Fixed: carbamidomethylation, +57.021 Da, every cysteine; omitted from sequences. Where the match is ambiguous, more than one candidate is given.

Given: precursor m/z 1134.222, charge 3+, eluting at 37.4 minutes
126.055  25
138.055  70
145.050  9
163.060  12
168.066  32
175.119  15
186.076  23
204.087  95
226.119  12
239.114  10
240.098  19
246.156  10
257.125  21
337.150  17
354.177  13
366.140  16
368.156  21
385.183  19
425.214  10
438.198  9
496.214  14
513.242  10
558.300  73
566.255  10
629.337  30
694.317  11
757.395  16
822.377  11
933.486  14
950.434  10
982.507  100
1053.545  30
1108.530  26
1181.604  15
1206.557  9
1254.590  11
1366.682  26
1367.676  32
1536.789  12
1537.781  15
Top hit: QPQTQQQQQQQQQQQGLGQQAPQQAPSQAR with an M+1 precursor (less likely) / QPQTQQQQQQQQQ(deam)QQGLGQQAPQQAPSQAR (less likely) / QPQTQQQQQQQQ(deam)QQQGLGQQAPQQAPSQAR (less likely) / QPQTQQQQQQQ(deam)QQQQGLGQQAPQQAPSQAR (less likely)
Peak identities (first sequence):
y9	982.507
y5	558.300
y13 13C	1367.676
y6	629.337
y10	1053.545
y13	1366.682
internal QQ	257.125
internal QQQ	385.183
b3-NH3	337.150
y7	757.395
y15 13C	1537.781
y11	1181.604
y1	175.119
b3	354.177
y15	1536.789
b2	226.119
b6-NH3	694.317
b7-NH3	822.377
internal QQAP	425.214
b5-NH3	566.255
y2	246.156
b8-NH3	950.434
internal QQQQ	513.242
b4-NH3	438.198
b10-NH3	1206.557

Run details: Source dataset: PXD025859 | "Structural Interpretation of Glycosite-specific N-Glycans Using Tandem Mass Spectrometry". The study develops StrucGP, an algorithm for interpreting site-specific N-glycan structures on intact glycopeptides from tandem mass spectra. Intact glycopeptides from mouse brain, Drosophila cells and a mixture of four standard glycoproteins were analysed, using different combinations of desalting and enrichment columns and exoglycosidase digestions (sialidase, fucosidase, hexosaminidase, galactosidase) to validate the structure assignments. Sample conditions: organism: Mus musculus; material: brain; treatment: untreated; extract: MAX glycopeptide enrichment. Cleaved with trypsin. MS instrument: Orbitrap Fusion Lumos | fragmentation: HCD.